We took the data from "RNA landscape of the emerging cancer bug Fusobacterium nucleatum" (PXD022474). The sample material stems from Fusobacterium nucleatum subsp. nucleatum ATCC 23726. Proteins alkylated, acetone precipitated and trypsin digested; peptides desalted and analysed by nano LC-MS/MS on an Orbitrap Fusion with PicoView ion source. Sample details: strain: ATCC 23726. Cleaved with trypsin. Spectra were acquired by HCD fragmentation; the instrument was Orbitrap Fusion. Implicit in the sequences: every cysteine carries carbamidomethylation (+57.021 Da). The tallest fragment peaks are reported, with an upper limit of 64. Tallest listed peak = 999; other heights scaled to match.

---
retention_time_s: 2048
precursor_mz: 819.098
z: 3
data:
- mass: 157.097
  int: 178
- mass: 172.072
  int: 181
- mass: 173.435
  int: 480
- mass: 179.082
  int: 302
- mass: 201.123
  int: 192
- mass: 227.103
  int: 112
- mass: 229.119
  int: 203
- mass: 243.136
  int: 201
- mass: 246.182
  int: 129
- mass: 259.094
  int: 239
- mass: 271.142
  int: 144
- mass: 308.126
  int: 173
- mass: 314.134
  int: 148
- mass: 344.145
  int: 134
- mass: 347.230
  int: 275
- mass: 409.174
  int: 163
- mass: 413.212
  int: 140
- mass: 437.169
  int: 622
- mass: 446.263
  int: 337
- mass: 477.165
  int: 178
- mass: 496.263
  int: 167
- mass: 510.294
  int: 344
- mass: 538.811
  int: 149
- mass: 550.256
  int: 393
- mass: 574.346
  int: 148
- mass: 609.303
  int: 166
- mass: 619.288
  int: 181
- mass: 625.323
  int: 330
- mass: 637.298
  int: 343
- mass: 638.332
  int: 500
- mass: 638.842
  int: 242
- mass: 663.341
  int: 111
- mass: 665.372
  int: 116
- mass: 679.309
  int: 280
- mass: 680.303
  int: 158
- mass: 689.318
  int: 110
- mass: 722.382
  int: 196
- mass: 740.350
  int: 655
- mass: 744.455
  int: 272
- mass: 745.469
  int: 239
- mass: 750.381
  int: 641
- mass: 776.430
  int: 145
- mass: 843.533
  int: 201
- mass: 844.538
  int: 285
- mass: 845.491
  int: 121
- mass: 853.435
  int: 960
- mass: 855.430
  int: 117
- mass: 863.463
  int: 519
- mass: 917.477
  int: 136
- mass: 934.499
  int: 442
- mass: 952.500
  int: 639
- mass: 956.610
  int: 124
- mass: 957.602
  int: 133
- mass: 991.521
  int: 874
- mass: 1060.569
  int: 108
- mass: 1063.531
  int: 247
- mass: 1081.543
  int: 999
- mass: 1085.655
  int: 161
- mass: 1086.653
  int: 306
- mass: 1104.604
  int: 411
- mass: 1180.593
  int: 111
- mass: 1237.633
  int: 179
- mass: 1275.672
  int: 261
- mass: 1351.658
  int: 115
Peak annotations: [(246.182, "y2"), (347.230, "y3"), (510.294, "y4"), (625.323, "y5"), (740.350, "y6"), (853.435, "y7"), (952.500, "y8"), (1081.543, "y9"), (1237.633, "y11"), (1351.658, "y12"), (314.134, "b3"), (637.298, "b6"), (750.381, "b7"), (863.463, "b8"), (934.499, "b9"), (991.521, "b10"), (496.263, "b10^2"), (1104.604, "b11"), (1275.672, "b13"), (638.332, "b13^2"), (1063.531, "y9-H2O"), (619.288, "b6-H2O"), (157.097, "a2"), (609.303, "a6"), (722.382, "a7"), (172.072, "NG internal"), (201.123, "TV internal"), (227.103, "PE internal"), (229.119, "EV internal"), (271.142, "NGV internal"), (344.145, "LDD internal")]
Call: SPEVSHILAGINGVEVLDDYTVK, probability 99%
Mods: none | Chemical formula: C109H175N27O37 | Calculated mass: 2454.2642 Da | Intensity explained: 61% | From protein: ABC transporter, substrate-binding protein, family 5 (oppA3, D5RBV3) | Protein positions: 128-150 | Order taken from the database: S1-E3, V4-H6, V22-K23